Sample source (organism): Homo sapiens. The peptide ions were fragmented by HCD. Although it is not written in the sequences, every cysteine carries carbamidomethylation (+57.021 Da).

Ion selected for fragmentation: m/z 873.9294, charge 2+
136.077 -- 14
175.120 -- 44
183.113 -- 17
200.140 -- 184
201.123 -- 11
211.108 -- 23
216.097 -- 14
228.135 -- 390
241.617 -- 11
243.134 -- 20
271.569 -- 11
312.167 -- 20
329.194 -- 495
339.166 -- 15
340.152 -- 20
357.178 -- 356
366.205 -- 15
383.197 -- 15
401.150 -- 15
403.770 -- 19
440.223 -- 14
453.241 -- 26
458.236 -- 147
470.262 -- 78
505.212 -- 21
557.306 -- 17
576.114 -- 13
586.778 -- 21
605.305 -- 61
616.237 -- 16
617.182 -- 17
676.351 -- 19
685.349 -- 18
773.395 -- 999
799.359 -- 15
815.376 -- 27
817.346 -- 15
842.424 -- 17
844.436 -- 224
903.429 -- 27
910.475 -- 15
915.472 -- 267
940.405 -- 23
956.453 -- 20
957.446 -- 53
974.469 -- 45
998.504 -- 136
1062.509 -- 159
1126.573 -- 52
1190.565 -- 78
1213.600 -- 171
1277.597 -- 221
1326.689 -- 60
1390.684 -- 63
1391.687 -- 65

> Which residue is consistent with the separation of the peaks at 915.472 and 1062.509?
The step is 147.037; methionine (M) with oxidation has residue mass 147.035 and matches it.

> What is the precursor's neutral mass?
The m/z less the proton mass (1.00728), all multiplied by 2, is 1745.844 Da.

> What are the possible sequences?
NLELSQM[Oxidation]AAPAFEPGR
P(correct): 99%

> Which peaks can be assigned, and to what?
- 175.12: y1+
- 183.11: int. LS-H2O
- 200.14: a2+
- 201.12: int. LS
- 211.11: b2-NH3+
- 216.10: int. SQ
- 228.14: b2+
- 243.13: int. LE
- 312.17: y3-NH3+
- 329.19: y3+
- 339.17: b3-H2O+
- 340.15: b3-NH3+
- 357.18: b3+
- 440.22: y4-H2O+
- 458.24: y4+
- 470.26: b4+
- 586.78: y11-H2O++
- 605.31: y5+
- 685.35: b6+
- 773.40: y7+
- 844.44: y8+
- 903.43: b8+
- 915.47: y9+
- 956.45: b9-H2O+
- 974.47: b9+
- 998.50: y10-CH4SO+
- 1062.51: y10+
- 1126.57: y11-CH4SO+
- 1190.57: y11+
- 1213.60: y12-CH4SO+
- 1277.60: y12+
- 1326.69: y13-CH4SO+
- 1390.68: y13+
- 1391.69: y13+ isotope

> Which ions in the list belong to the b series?
b2, b3, b4, b6, b8 and b9.

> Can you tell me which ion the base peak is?
At m/z 773.395: y7+, corresponding to the last 7 residues (PAFEPGR), charge 1+.

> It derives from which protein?
Exosome complex component RRP45 (EXOSC9, Q06265), residues 79 to 94.

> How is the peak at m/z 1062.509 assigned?
m/z: 1062.509 | Ion: y10+ | Description: the last 10 residues (MAAPAFEPGR), charge 1+